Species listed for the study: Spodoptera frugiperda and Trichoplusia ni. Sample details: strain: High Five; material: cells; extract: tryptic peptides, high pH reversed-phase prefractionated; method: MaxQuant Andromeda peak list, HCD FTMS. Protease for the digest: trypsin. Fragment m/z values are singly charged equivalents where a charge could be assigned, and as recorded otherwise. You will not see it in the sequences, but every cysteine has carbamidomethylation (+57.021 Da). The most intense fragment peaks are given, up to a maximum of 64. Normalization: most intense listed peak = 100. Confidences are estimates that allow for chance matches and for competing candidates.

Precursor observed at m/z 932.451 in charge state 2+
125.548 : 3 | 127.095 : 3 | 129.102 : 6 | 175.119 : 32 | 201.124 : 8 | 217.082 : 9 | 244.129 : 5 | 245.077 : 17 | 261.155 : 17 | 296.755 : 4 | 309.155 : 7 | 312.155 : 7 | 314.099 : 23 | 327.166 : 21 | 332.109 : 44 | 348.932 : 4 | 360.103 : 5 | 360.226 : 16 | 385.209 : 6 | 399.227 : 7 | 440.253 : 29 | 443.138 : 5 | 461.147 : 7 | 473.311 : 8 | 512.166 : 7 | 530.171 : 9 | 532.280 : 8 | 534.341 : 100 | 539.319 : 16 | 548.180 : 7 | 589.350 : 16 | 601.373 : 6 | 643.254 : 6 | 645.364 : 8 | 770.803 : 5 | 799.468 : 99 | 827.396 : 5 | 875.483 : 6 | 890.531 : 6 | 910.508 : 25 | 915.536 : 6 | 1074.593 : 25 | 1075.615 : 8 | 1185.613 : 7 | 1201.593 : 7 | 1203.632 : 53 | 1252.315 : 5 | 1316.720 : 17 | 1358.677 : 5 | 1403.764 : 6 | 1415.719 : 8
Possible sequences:
1) TDDESIEFQPTQLVNK, probability 99%
Modifications: none | Elemental formula: C80H126N20O31 | Share of listed intensity explained: 65% | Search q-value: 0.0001
Peak assignments:
y7 799.468
y10 1203.632
b3 332.109
int(PTQL) 440.253
y9 1074.593
y8-NH3 910.508
b3-H2O 314.099
int(QPT) 327.166
y11 1316.720
y2 261.155
int(DE) 245.077
int(PTQLV) 539.319
y3 360.226
b5-H2O 530.171
b2 217.082
y4 473.311
int(SI) 201.124
y10-H2O 1185.613
b5 548.180
int(QPT-H2O) 309.155
b4 461.147
y1-H2O 129.102
b6-H2O 643.254
y12 1403.764
y5 601.373
b4-H2O 443.138
y2-NH3 244.129
int(DDE) 360.103